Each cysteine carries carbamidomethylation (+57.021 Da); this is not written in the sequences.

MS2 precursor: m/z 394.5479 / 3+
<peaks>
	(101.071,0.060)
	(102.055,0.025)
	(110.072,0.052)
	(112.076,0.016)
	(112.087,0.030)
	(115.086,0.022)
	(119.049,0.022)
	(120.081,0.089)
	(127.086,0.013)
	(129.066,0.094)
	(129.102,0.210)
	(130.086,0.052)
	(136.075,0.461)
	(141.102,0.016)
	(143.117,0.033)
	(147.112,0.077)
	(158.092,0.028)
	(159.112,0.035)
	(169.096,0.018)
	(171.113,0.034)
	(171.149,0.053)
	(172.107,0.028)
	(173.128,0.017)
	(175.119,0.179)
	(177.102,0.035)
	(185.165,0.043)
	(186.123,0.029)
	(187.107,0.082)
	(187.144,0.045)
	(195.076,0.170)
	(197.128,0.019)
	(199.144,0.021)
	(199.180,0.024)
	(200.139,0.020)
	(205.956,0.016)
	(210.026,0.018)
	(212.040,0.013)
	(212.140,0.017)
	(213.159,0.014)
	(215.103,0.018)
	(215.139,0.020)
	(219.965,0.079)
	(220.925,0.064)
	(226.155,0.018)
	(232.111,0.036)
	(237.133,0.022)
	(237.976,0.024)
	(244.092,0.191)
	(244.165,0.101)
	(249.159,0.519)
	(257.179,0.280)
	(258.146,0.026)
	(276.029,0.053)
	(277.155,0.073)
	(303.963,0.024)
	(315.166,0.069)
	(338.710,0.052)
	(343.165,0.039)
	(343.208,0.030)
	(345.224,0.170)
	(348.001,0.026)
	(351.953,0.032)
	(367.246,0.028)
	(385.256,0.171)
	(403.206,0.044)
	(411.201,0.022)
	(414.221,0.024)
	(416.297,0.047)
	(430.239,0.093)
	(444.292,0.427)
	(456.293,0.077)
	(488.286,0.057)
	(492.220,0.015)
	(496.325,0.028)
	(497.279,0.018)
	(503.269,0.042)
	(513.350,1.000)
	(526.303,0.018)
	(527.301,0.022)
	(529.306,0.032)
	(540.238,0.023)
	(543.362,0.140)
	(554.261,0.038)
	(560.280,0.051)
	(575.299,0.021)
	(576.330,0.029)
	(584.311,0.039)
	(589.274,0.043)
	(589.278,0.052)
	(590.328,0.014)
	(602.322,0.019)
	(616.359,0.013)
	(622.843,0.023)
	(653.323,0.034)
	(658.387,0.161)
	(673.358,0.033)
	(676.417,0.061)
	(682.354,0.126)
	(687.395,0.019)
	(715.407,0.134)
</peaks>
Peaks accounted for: 175.12 y1 | 343.21 y3 | 172.11 y3^2 | 430.24 y4 | 529.31 y5 | 237.13 b2 | 411.20 b4 | 540.24 b5 | 653.32 b6 | 158.09 y1-NH3 | 102.06 imm E | 110.07 imm H | 112.09 imm R-NH3
Putative IDs:
1. VHSSELVSPAR, probability 90%
Chemical formula: C50H84N16O17 | Precursor error: +1.6 ppm | Measured neutral mass: 1180.622 Da

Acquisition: Protein cleavage by trypsin. Processing: isotope clusters collapsed and converted to charge 1; other peaks left as measured.